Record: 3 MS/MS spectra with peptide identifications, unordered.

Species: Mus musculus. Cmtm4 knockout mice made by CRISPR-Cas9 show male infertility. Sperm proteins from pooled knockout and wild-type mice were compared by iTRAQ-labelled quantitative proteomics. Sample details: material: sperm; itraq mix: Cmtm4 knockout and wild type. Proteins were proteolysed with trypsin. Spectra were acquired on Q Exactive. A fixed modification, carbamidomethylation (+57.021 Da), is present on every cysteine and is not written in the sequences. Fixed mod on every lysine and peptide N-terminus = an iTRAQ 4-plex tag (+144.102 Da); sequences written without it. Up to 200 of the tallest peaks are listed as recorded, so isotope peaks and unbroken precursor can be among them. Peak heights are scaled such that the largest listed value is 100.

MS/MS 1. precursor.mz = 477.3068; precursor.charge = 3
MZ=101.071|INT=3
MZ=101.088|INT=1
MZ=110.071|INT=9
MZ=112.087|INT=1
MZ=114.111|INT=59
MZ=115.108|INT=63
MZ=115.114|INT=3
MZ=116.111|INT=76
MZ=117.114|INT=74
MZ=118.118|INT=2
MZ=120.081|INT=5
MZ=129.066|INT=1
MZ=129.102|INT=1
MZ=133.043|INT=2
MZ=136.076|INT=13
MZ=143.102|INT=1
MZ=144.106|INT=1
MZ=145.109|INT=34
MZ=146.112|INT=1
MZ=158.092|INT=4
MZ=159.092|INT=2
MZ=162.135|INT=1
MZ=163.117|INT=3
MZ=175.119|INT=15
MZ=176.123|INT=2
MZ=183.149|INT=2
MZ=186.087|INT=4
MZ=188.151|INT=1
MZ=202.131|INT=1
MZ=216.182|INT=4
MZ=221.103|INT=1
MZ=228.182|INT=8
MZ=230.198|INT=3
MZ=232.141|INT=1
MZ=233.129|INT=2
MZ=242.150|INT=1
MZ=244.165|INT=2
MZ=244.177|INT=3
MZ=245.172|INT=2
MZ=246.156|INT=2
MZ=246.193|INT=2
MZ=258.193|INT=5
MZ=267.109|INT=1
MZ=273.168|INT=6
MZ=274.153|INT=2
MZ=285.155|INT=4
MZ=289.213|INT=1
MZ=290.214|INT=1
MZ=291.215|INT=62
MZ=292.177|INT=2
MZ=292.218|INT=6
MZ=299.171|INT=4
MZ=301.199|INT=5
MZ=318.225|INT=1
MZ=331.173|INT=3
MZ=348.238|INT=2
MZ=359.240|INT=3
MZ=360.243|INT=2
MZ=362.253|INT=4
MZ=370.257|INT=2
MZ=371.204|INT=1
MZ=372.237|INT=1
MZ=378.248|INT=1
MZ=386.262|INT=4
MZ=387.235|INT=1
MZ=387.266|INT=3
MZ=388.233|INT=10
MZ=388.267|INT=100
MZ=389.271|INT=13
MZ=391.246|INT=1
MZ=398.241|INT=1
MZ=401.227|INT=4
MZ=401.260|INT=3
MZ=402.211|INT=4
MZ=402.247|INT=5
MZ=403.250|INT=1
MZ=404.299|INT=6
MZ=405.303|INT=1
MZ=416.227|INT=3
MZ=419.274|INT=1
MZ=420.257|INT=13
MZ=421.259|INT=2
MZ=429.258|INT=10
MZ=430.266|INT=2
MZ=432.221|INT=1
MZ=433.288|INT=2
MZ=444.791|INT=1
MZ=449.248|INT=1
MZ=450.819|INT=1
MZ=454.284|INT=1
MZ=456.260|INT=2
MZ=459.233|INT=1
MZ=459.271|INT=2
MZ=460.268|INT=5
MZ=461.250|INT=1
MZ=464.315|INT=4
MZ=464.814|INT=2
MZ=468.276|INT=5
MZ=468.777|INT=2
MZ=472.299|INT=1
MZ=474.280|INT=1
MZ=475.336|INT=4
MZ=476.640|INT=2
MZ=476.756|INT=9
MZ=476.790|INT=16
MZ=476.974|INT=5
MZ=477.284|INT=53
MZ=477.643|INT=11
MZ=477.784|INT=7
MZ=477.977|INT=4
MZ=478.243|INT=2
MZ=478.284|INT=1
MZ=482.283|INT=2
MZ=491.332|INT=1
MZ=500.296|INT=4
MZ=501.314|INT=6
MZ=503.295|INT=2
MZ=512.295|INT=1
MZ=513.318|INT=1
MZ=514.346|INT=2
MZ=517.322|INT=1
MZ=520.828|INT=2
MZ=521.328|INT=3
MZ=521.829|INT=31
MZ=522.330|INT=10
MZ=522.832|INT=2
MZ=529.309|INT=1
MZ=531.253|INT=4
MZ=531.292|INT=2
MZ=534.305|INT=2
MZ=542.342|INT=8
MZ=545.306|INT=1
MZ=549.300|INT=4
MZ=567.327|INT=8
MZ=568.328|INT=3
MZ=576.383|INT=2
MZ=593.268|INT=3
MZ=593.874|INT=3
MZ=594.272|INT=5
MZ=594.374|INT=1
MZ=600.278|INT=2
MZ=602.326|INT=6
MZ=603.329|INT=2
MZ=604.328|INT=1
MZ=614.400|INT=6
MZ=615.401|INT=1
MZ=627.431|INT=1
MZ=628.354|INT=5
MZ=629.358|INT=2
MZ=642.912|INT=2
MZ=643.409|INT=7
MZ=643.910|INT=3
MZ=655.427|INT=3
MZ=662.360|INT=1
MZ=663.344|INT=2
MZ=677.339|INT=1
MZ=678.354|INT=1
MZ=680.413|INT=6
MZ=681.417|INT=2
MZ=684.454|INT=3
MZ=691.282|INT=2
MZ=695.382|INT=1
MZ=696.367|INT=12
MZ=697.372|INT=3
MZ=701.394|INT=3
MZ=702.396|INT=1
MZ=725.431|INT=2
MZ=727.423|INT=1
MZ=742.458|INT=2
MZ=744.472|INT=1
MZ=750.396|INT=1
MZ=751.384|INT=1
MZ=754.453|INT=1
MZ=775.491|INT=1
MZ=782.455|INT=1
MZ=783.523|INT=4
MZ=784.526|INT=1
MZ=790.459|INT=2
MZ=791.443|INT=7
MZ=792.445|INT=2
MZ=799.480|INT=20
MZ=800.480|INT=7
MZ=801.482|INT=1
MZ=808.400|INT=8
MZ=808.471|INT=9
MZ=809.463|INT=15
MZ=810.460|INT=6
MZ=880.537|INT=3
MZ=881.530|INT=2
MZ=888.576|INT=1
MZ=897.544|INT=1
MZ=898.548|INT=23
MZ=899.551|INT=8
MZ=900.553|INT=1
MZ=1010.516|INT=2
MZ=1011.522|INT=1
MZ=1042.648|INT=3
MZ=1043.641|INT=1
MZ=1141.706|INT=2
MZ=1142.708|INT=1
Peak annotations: 291.215 y1 +K, 388.267 y2 +P, 503.295 y3 +D, 775.491 y4 +K, 888.576 y5 +L, 444.791 y5^2+, 593.874 y8^2+ +GQL, 244.177 b1 +V, 301.199 b2 +G, 429.258 b3 +Q, 542.342 b4 +L, 655.427 b5 +L, 464.315 b6^2+ +K, 1042.648 b7 +D, 521.829 b7^2+, 370.257 y2-H2O, 513.318 b7-NH3^2+, 216.182 a1, 401.260 a3, 514.346 a4, 627.431 a5, 299.171 int(GQL), 501.314 int(LKD), 614.400 int(LLKD), 101.071 imm. Q, 145.109 tag ion, 114.111 tag reporter, 115.108 tag reporter, 115.114 tag reporter, 116.111 tag reporter, 117.114 tag reporter, 118.118 tag reporter iso1, 146.112 tag ion iso1, 292.218 y1 iso1, 389.271 y2 iso1, 464.814 b6^2+ iso1, 522.330 b7^2+ iso1, 522.832 b7^2+ iso2, 594.374 y8^2+ iso1, 615.401 int(LLKD) iso1
Candidate: VGQLLKDPK (99%)

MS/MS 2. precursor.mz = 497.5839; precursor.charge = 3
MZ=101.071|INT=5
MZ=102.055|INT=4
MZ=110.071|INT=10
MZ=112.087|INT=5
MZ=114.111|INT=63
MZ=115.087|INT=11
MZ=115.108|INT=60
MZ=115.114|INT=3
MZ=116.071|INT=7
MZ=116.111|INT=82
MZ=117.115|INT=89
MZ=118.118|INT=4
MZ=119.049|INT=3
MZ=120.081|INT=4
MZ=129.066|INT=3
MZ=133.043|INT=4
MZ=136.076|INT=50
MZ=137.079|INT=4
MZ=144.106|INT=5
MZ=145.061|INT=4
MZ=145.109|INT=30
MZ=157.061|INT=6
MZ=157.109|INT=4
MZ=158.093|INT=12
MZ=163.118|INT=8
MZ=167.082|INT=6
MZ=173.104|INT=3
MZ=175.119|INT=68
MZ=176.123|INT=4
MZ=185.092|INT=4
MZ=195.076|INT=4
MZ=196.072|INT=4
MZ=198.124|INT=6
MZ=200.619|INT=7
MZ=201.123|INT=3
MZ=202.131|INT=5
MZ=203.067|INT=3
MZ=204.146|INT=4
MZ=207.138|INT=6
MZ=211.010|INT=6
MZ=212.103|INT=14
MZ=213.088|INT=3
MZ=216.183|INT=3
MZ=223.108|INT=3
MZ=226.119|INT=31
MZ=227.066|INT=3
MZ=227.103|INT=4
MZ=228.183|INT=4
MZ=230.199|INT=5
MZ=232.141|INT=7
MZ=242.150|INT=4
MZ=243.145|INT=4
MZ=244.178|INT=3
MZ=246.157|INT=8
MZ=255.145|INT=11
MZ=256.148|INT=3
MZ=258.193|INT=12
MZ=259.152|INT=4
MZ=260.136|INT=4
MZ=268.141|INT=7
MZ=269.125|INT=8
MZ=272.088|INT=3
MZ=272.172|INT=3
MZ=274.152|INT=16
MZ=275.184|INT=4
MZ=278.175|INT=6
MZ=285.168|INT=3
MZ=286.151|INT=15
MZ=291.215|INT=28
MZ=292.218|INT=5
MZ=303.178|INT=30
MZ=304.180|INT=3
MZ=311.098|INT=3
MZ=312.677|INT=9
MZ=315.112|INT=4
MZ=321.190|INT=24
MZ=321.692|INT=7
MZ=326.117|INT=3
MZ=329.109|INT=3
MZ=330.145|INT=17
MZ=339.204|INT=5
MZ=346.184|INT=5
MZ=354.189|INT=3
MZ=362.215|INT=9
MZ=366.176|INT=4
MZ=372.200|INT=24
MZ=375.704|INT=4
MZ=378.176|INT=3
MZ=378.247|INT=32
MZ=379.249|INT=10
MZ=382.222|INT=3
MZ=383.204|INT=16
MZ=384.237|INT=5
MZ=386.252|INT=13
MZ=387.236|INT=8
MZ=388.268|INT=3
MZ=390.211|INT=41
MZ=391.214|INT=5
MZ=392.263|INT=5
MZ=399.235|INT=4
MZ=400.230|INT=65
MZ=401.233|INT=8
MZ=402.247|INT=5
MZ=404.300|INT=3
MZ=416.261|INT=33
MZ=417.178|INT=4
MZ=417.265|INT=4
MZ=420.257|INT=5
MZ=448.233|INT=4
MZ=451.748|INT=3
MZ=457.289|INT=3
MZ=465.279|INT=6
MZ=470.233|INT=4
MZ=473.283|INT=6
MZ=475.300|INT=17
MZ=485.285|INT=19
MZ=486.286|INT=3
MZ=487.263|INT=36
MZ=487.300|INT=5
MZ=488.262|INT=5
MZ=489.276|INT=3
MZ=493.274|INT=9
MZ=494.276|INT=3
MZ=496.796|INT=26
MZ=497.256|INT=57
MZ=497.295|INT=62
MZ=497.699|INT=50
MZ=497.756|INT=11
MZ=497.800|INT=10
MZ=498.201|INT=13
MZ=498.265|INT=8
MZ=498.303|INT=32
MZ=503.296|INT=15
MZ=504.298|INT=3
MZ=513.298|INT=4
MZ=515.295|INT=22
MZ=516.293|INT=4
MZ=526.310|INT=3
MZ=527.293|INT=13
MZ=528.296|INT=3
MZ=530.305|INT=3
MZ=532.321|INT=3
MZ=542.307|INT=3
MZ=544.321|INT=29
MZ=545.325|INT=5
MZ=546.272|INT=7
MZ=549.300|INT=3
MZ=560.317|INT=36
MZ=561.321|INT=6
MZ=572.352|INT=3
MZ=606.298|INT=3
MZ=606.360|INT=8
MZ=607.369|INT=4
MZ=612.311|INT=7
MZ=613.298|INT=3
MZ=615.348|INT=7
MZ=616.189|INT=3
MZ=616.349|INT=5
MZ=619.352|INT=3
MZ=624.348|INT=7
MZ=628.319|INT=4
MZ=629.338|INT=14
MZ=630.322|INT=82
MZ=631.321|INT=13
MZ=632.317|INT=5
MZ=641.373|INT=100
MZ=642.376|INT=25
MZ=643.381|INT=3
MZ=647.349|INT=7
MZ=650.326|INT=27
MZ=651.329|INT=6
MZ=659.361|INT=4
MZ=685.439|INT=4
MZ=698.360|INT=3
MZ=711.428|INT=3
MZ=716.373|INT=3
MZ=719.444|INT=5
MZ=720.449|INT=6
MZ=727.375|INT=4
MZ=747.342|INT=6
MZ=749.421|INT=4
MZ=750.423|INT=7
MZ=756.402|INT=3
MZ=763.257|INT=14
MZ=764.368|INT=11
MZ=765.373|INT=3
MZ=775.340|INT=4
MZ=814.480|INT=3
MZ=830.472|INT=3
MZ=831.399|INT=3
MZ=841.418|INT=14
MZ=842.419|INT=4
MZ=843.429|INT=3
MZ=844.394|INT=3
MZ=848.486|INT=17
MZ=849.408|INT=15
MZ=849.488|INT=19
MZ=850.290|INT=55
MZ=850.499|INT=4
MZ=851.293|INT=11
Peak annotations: 175.119 y1 +R, 303.178 y2 +Q, 400.230 y3 +P, 200.619 y3^2+, 487.263 y4 +S, 650.326 y5 +Y, 764.368 y6 +N, 258.193 b1 +L, 386.252 b2 +Q, 515.295 b3 +E, 630.322 b4 +D, 727.375 b5 +P, 841.418 b6 +N, 157.109 y1-H2O, 158.093 y1-NH3, 285.168 y2-H2O, 286.151 y2-NH3, 382.222 y3-H2O, 383.204 y3-NH3, 470.233 y4-NH3, 747.342 y6-NH3, 844.394 y7-NH3, 612.311 b4-H2O, 613.298 b4-NH3, 230.199 a1, 487.300 a3, 101.071 imm. Q, 102.055 imm. E, 112.087 imm. R-NH3, 136.076 imm. Y, 145.109 tag ion, 114.111 tag reporter, 115.108 tag reporter, 115.114 tag reporter, 116.111 tag reporter, 117.115 tag reporter, 118.118 tag reporter iso1, 137.079 imm. Y iso1, 176.123 y1 iso1, 201.123 y3^2+ iso1, 304.180 y2 iso1, 401.233 y3 iso1, 488.262 y4 iso1, 631.321 b4 iso1, 651.329 y5 iso1, 765.373 y6 iso1, 842.419 b6 iso1, 843.429 b6 iso2
Candidate: LQEDPNYSPQR (99%)

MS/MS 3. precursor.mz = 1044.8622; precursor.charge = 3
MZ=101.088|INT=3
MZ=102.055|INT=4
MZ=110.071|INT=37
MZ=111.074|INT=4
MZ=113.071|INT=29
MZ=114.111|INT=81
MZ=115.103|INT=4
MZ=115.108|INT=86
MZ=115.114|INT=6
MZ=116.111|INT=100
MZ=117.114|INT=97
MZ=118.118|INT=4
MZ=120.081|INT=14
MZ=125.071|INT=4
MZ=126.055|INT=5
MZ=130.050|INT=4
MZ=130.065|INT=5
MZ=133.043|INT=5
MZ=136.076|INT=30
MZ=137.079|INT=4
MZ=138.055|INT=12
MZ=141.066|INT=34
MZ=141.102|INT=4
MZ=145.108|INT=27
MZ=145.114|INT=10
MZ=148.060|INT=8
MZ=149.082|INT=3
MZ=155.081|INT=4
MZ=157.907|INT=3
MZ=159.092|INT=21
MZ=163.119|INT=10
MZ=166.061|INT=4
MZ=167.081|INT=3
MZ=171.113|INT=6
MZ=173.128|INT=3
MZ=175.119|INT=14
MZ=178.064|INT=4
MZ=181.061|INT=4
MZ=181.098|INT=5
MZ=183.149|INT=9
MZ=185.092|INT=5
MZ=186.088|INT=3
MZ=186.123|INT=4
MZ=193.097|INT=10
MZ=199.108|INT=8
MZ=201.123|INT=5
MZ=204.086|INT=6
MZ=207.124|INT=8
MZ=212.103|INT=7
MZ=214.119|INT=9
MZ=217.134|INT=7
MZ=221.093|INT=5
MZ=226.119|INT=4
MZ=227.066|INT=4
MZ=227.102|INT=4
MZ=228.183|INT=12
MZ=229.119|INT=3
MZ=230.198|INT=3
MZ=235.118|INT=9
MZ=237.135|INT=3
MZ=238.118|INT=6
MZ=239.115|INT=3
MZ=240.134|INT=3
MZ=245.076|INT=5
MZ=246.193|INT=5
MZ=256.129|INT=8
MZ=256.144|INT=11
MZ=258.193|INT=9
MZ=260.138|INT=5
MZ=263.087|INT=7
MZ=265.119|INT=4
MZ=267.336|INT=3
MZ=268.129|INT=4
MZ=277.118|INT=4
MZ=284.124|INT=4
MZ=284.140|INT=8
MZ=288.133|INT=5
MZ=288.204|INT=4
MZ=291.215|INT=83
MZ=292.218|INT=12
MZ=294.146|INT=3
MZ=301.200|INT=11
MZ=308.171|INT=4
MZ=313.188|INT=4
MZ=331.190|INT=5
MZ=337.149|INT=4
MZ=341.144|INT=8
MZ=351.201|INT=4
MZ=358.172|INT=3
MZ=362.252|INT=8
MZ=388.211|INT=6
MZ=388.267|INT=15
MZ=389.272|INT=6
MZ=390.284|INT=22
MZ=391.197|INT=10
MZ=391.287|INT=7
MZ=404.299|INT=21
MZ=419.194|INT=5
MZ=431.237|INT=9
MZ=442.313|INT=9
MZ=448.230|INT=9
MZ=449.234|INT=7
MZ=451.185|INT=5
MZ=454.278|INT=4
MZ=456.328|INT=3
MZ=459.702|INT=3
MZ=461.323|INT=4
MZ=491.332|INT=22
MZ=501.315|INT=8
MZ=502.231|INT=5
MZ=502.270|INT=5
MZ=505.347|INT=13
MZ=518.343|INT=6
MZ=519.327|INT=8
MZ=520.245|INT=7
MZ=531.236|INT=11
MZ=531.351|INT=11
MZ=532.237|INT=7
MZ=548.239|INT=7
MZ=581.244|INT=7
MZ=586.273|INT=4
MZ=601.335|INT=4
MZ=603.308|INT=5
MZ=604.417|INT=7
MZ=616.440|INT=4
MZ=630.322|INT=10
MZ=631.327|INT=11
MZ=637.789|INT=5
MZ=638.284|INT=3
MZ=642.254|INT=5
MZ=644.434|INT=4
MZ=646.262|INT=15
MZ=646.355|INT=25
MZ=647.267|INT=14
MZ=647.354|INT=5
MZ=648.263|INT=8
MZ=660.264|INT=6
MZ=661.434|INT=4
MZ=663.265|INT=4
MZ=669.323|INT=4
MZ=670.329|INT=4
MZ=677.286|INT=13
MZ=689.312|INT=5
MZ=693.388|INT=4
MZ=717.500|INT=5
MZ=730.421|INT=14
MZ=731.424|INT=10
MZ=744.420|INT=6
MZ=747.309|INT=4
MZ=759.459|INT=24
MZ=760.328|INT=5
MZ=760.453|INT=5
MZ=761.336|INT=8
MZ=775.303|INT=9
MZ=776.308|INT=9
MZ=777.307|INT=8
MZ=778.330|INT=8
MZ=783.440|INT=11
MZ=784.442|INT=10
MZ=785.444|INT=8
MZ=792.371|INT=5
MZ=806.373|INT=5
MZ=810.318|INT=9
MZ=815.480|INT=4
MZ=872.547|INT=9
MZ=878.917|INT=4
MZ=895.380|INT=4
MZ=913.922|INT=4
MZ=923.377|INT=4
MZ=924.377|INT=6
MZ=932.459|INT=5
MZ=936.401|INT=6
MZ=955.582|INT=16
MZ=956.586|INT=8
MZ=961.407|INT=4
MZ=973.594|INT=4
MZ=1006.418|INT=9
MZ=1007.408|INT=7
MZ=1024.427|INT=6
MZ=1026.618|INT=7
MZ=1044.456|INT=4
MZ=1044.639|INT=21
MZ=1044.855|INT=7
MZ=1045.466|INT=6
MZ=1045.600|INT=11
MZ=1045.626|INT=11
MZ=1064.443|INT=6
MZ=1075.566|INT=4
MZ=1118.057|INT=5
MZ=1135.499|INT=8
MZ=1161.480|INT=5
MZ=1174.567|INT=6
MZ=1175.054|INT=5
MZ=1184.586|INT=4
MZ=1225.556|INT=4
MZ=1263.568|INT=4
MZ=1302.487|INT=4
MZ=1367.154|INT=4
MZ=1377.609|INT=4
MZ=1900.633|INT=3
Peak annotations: 291.215 y1 +K, 404.299 y2 +L, 491.332 y3 +S, 604.417 y4 +I, 717.500 y5 +L, 331.190 b1 +W, 388.211 b2 +G, 548.239 b3 +C, 677.286 b4 +E, 778.330 b5 +T, 936.401 b7 +TG, 1135.499 b9 +QA, 878.917 b12^2+ +YWK, 760.328 b5-H2O, 520.245 a3, 358.172 int(TGQA), 502.231 int(SWDL), 660.264 int(PSSSWD), 693.388 int(AYWK), 102.055 imm. E, 133.043 imm. C(cam), 136.076 imm. Y, 159.092 imm. W, 145.108 tag ion, 114.111 tag reporter, 115.103 tag reporter, 115.108 tag reporter, 115.114 tag reporter, 116.111 tag reporter, 117.114 tag reporter, 118.118 tag reporter iso1, 137.079 imm. Y iso1, 292.218 y1 iso1
Candidate: WGCETTGQAYWKPSSSWDLISLK (99%)